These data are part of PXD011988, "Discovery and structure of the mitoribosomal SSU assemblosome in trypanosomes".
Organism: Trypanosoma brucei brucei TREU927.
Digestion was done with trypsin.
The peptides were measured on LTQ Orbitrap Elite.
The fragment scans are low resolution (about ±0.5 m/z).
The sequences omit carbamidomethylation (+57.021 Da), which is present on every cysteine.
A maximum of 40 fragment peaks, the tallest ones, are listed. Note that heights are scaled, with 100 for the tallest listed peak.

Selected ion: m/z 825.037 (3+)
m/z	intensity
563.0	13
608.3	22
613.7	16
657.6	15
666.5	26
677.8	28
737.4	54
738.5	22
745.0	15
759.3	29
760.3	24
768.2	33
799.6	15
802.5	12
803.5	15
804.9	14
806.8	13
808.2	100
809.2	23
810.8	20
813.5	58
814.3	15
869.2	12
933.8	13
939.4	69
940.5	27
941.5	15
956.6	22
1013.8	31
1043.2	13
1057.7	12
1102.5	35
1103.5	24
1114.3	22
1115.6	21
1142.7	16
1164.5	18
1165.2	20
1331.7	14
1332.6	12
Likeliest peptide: QKEEAEQLWTQYMAECSDVK [0.99]
PTMs: only the fixed ones
Matched intensity: 57%
Bond coverage: 8 of 19
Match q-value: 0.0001
Source protein: Large ribosomal subunit protein uL29m (Tb09.160.5240, Q38EM7)
Position in protein: 184-203
Precursor neutral mass: 2472.089 Da
Order taken from the database: Q1-L8, T10-Q11, S17-K20
Interpreted peaks: 608.3 y5; 666.5 y11²⁺; 737.4 y6; 738.5 y6 iso1; 768.2 b12²⁺; 808.2 y7; 809.2 y7 iso1; 869.2 b14²⁺; 933.8 b15²⁺; 939.4 y8; 940.5 y8 iso1; 956.6 b8; 1013.8 b16²⁺; 1102.5 y9; 1103.5 y9 iso1; 1142.7 b9; 1331.7 y11; 1332.6 y11 iso1